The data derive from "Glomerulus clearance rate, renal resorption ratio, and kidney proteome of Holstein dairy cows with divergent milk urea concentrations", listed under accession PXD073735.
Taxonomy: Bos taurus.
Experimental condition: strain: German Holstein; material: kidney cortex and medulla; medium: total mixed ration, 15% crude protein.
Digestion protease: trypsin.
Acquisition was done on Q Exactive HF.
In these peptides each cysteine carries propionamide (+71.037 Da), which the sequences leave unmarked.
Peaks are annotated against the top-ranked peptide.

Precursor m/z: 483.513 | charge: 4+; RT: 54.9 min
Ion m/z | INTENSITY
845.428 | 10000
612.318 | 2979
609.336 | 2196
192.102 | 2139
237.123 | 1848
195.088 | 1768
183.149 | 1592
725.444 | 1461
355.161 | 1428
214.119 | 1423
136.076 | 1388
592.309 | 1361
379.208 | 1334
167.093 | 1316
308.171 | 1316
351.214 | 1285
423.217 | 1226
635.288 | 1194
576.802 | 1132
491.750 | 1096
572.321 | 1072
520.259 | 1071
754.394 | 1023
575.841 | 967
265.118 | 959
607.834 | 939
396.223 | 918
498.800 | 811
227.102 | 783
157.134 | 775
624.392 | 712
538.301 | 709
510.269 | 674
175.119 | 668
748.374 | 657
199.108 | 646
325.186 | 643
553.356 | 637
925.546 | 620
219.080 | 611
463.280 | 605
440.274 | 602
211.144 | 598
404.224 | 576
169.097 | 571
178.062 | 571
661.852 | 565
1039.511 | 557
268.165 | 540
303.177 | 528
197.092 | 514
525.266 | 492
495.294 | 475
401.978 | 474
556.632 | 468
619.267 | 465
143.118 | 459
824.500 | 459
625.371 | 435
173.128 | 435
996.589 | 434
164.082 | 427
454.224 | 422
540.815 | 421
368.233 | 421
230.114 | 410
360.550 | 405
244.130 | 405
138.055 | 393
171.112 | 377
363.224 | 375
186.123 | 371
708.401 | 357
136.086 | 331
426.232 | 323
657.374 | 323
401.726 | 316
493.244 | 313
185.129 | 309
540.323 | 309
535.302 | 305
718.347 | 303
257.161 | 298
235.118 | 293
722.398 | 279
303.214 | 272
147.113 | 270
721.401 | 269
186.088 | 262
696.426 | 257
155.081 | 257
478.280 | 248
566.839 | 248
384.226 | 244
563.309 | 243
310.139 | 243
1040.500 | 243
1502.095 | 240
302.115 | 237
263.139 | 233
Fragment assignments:
y1 175.119
y3 303.177
y4 404.224
y6 635.288
y7 748.374
y8 845.428
y8++ 423.217
y9++ 491.750
y10 1039.511
y10++ 520.259
y11++ 576.802
y12++ 612.318
y13++ 661.852
y16++ 754.394
b2 214.119
b6 538.301
b7 609.336
b8 708.401
b2-NH3 197.092
b7-NH3 592.309
a2 186.123
int(GGA) 186.088
int(TGA) 230.114
int(PLG) 268.165
int(LGH) 308.171
int(NPL) 325.186
int(ALGH) 379.208
int(PLGGA) 396.223
int(PLGGAV) 495.294
Candidate: VNPLGGAVALGHPLGCTGAR
Estimated probability: 99%
Modifications: only the fixed ones
Theoretical neutral mass: 1930.0207 Da
Cleavages seen: 14 of 19
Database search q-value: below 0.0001
Protein: Acetyl-CoA acyltransferase 1 (ACAA1, Q3ZC41)
Location: 366-385
Organism: Bos taurus